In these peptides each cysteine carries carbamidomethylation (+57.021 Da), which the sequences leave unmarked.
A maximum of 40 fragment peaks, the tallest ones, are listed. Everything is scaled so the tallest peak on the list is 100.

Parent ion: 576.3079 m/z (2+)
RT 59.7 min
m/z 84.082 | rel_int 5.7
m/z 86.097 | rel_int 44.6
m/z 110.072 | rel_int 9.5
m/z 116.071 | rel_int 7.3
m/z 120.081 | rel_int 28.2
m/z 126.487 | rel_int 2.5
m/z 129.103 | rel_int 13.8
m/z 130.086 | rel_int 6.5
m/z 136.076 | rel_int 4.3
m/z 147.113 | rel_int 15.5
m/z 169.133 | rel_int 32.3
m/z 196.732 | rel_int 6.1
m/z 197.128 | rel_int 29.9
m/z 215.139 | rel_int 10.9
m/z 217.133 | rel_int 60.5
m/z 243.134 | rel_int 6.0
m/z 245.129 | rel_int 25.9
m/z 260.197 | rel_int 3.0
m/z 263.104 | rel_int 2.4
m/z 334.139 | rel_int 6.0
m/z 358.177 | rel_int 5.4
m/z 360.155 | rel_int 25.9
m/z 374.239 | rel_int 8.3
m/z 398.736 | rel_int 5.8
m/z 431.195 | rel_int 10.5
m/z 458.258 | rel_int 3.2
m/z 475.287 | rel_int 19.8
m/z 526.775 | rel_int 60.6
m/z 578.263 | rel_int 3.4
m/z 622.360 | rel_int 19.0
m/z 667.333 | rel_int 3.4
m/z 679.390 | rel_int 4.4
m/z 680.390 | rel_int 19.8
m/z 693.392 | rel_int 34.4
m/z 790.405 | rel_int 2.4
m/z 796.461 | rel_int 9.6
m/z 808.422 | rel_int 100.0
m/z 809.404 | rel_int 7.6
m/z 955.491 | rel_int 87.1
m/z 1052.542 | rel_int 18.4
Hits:
- VPFDAFTNLK: 99%
Elemental formula: C55H82N12O15; Monoisotopic mass: 1150.6023 Da; Intensity explained: 87%; Backbone bonds with an ion: 9 of 9; Source protein: Uncharacterized protein (SMACR_03483, A0A8S8ZQJ9); Location: 4-13; Residues the ladder does not order: none
Peak identities: imm. K-NH3 = 84.082; imm. L/I = 86.097; imm. F = 120.081; y1-H2O+ = 129.103; y1-NH3+ = 130.086; y1+ = 147.113; a2+ = 169.133; b2+ = 197.128; int PF-CO = 217.133; int PF = 245.129; y2+ = 260.197; int FD = 263.104; int FDA = 334.139; int PFD = 360.155; y3+ = 374.239; int PFDA = 431.195; y4-NH3+ = 458.258; y4+ = 475.287; y9++ = 526.775; int PFDAF = 578.263; y5+ = 622.360; y6+ = 693.392; y7-H2O+ = 790.405; y7+ = 808.422; y8+ = 955.491; y9+ = 1052.542

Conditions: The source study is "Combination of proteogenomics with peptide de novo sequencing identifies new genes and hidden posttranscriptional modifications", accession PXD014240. In terms of species, the sample is from Sordaria macrospora. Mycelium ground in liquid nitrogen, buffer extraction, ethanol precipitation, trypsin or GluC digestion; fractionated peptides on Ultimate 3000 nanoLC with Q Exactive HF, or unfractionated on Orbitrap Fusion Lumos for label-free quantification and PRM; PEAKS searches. Sample details: strain: R19027 (wild type); genotype: wild type; genome: PRJNA391581; material: mycelium; time: 7 days; medium: BMM liquid medium; method: trypsin digestion, pH 8. The digest was prepared with trypsin.